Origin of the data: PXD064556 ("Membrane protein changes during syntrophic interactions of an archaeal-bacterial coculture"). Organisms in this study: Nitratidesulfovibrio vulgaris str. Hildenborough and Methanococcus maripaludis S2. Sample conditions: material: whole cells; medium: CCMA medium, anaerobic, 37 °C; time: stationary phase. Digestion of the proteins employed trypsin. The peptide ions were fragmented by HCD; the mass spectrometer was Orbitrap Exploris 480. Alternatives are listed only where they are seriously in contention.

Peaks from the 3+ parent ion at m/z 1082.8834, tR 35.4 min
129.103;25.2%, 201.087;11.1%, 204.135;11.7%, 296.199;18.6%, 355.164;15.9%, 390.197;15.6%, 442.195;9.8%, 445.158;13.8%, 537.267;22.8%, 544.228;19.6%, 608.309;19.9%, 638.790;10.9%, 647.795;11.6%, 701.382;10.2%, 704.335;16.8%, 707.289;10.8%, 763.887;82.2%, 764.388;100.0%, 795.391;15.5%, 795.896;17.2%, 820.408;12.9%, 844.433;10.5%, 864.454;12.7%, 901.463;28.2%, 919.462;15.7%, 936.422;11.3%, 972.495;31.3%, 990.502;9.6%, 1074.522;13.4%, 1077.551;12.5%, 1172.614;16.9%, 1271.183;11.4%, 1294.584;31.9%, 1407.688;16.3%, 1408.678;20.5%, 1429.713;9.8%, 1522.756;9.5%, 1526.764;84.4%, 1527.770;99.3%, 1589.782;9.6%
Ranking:
1) AEEDVYKTGDSVLISIPEQSIAGHVAFGEGK (firm, 99%)
Modified residues: none; Formula: C143H224N36O50; Error: +5.9 ppm; Intensity explained: 81%; Cleavages seen: 16 of 30; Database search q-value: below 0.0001; Species: Methanococcus maripaludis; Order not shown by the fragments: A1-E2, E3-D4, K7-V12, I14-I16, E18-Q19, S20-I21, H24-V25, G28-E29, G30-K31
Identified fragments:
- 129.103: y(1)-H2O
- 201.087: b(2)
- 204.135: y(2)
- 355.164: internal PEQ
- 390.197: y(4)
- 442.195: internal PEQS
- 445.158: b(4)
- 537.267: y(5)
- 544.228: b(5)
- 608.309: y(6)
- 638.790: b(12)-H2O²⁺
- 647.795: b(12)²⁺
- 704.335: b(13)²⁺
- 707.289: b(6)
- 763.887: y(15)²⁺
- 764.388: y(15)²⁺ iso1
- 795.391: b(15)-H2O²⁺
- 795.896: b(15)-H2O²⁺ iso1
- 844.433: y(8)
- 901.463: y(9)
- 972.495: y(10)
- 1172.614: y(12)
- 1294.584: b(12)
- 1429.713: y(14)
- 1526.764: y(15)
- 1527.770: y(15) iso1
- 1589.782: b(15)-H2O